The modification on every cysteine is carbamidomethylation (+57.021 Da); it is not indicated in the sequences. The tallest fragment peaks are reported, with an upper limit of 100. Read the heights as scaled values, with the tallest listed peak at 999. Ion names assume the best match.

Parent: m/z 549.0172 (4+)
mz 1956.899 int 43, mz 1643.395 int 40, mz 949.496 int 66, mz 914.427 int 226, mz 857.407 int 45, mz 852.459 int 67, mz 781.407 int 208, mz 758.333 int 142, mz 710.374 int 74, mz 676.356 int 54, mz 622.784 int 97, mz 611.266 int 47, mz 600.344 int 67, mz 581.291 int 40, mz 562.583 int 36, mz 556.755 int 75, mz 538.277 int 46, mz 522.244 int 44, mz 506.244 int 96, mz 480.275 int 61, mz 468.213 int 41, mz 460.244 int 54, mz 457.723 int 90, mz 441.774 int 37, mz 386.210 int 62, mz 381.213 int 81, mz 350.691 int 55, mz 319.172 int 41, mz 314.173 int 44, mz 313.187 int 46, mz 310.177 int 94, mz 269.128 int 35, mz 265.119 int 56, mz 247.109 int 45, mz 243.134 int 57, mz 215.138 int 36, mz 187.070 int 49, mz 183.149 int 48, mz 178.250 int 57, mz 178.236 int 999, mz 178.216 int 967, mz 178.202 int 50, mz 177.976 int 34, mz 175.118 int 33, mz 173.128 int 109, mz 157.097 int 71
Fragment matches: 310.177 [y2] | 381.213 [y3] | 480.275 [y4] | 710.374 [y6] | 781.407 [y7] | 852.459 [y8] | 949.496 [y9] | 468.213 [b4] | 914.427 [b8] | 457.723 [b8^2] | 522.244 [b9^2] | 622.784 [b11^2] | 556.755 [b10-H2O^2]
Sequence: HKSDLFADESNPAATEVAYK (prob. 99%)
Modifications: none; Formula: C96H145N25O34; Precursor mass error: +0.5 ppm; Matched intensity: 25%; Backbone bonds with an ion: 10 of 19; Observed mass: 2192.040 Da; Termini: one end was not made by the enzyme; Order not shown by the fragments: H1-D4, L5-D8, S10-N11, T15-E16, Y19-K20

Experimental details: In terms of species, the sample is from Arabidopsis thaliana. The study asks whether the Arabidopsis histone chaperone ASF1 works with the HIRA (H3.3) or CAF-1 (H3.1) deposition pathway. Immunoprecipitation-mass spectrometry of tagged ASF1A and ASF1B from inflorescences identified interacting proteins, alongside genetic, chromatin and transcriptomic analyses of asf1 mutants. Sample details: strain: Col-0; method: IP-MS, 140 min gradient, Orbitrap. Proteolysis was carried out with trypsin. The technique used to fragment the peptides was HCD.